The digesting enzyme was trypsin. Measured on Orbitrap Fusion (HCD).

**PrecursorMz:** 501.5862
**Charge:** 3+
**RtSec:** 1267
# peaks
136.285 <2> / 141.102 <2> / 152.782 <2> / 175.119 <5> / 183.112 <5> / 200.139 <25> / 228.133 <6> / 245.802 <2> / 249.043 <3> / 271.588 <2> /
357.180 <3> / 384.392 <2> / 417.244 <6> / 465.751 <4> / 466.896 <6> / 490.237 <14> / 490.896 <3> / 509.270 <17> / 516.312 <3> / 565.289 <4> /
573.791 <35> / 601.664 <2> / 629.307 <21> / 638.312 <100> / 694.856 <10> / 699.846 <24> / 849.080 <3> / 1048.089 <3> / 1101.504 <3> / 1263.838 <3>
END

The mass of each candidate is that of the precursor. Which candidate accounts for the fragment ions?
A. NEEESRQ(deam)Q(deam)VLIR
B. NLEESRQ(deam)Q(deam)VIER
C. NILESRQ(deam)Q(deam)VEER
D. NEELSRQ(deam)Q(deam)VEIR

Choose B, NLEESRQ(deam)Q(deam)VIER.

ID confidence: near certain
Assignments:
ion	m/z
y_1	175.119
y_3	417.244
y_4	516.312
y_7++	465.751
y_8++	509.270
y_9++	573.791
y_10++	638.312
y_11++	694.856
b_2	228.133
b_3	357.180
y_10-H2O++	629.307
a_2	200.139